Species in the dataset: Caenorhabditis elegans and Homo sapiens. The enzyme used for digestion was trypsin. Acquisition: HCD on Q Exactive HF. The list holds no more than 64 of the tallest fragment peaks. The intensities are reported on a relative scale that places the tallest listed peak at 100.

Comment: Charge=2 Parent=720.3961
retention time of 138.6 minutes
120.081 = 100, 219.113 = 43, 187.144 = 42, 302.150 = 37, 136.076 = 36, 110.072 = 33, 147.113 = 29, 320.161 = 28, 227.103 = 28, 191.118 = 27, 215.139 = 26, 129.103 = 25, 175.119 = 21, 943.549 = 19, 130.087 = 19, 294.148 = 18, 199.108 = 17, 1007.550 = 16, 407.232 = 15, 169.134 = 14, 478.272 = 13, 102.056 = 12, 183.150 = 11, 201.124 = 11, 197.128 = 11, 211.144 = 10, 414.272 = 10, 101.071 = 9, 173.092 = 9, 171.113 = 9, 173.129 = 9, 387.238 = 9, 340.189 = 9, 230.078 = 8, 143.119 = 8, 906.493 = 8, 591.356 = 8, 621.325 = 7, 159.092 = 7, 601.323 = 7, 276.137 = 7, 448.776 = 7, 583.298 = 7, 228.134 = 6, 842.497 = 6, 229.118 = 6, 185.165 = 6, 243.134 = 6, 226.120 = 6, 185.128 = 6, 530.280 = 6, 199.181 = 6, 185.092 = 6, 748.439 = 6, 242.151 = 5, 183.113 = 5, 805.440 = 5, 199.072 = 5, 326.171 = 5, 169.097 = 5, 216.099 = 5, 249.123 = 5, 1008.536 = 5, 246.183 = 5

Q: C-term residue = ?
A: K = lysine.

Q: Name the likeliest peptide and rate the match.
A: FATITTDVLALM[Oxidation]K
Chance of being right: 0.99

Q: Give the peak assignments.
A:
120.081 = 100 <Imm-F>, 219.113 = 43 <b2>, 187.144 = 42 <?>, 302.150 = 37 <b3-H2O>, 136.076 = 36 <?>, 110.072 = 33 <?>, 147.113 = 29 <y1>, 320.161 = 28 <b3>, 227.103 = 28 <?>, 191.118 = 27 <a2>, 215.139 = 26 <?>, 129.103 = 25 <y1-H2O>, 175.119 = 21 <?>, 943.549 = 19 <y9-CH4SO>, 130.087 = 19 <y1-NH3>, 294.148 = 18 <y2>, 199.108 = 17 <?>, 1007.550 = 16 <y9>, 407.232 = 15 <y3>, 169.134 = 14 <?>, 478.272 = 13 <y4>, 102.056 = 12 <?>, 183.150 = 11 <?>, 201.124 = 11 <?>, 197.128 = 11 <?>, 211.144 = 10 <?>, 414.272 = 10 <y4-CH4SO>, 101.071 = 9 <?>, 173.092 = 9 <?>, 171.113 = 9 <?>, 173.129 = 9 <?>, 387.238 = 9 <?>, 340.189 = 9 <?>, 230.078 = 8 <?>, 143.119 = 8 <?>, 906.493 = 8 <y8>, 591.356 = 8 <y5>, 621.325 = 7 <?>, 159.092 = 7 <?>, 601.323 = 7 <?>, 276.137 = 7 <y2-H2O>, 448.776 = 7 <?>, 583.298 = 7 <?>, 228.134 = 6 <?>, 842.497 = 6 <y8-CH4SO>, 229.118 = 6 <?>, 185.165 = 6 <?>, 243.134 = 6 <?>, 226.120 = 6 <?>, 185.128 = 6 <?>, 530.280 = 6 <?>, 199.181 = 6 <?>, 185.092 = 6 <?>, 748.439 = 6 <?>, 242.151 = 5 <?>, 183.113 = 5 <?>, 805.440 = 5 <y7>, 199.072 = 5 <?>, 326.171 = 5 <?>, 169.097 = 5 <?>, 216.099 = 5 <?>, 249.123 = 5 <?>, 1008.536 = 5 <?>, 246.183 = 5 <?>

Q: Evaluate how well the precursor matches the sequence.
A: The theoretical value, m/z 720.3944, yields a relative error of +2.4 ppm.

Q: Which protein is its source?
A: Dynein heavy chain, cytoplasmic (dhc-1, Q19020, Caenorhabditis elegans), residues 1535 to 1547.